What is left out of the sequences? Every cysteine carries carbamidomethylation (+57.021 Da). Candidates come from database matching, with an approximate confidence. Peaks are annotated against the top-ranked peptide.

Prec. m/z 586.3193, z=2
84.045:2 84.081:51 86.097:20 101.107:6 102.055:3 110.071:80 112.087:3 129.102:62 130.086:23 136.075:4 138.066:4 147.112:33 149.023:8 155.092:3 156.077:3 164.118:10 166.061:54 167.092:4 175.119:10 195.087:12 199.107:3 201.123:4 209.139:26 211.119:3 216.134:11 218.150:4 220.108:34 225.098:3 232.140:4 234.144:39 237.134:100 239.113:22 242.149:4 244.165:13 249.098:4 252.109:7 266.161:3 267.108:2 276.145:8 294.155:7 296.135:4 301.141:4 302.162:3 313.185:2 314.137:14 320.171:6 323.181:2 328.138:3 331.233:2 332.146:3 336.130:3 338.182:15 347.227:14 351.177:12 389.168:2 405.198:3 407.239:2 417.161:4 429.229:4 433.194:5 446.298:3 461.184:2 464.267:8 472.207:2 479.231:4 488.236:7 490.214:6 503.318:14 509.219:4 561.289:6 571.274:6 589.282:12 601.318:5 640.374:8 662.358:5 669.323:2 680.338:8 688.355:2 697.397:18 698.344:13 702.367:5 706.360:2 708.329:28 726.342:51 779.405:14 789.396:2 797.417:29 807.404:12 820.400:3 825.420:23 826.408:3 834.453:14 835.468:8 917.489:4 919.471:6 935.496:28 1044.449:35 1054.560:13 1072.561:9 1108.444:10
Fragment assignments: 147.112 y1 +K, 234.144 y2 +S, 347.227 y3 +L, 446.298 y4 +V, 503.318 y5 +G, 640.374 y6 +H, 697.397 y7 +G, 834.453 y8 +H, 935.496 y9 +T, 1072.561 y10 +H, 237.134 b2 +VH, 338.182 b3 +T, 669.323 b6 +HGH, 726.342 b7 +G, 825.420 b8 +V, 129.102 y1-H2O, 130.086 y1-NH3, 216.134 y2-H2O, 917.489 y9-H2O, 1054.560 y10-H2O, 320.171 b3-H2O, 708.329 b7-H2O, 807.404 b8-H2O, 209.139 a2, 698.344 a7, 797.417 a8, 167.092 HG-CO internal, 195.087 HG internal, 201.123 LS internal, 211.119 HT-CO internal, 239.113 HT internal, 252.109 GHG internal, 294.155 HGV internal, 296.135 THG internal, 332.146 HGH internal, 351.177 GHGV internal, 389.168 HGHG internal, 407.239 HGVL internal, 433.194 HTHG internal, 84.081 imm(K-NH3), 86.097 imm(L/I), 101.107 imm(K), 110.071 imm(H)
Peptide: VHTHGHGVLSK (99%)
Mods: none
Calculated monoisotopic mass: 1170.6258 Da
Mass error: -1.5 ppm
Share of listed intensity explained: 68%
Cleavages seen: 10 of 10
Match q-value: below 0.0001
Measured neutral mass: 1170.624 Da
Order taken from the database: none

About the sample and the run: Source species: Schistosoma mansoni. Recorded for this sample: material: male head; time: adult, 45 days after mouse infection; sex: male. The digest was prepared with trypsin.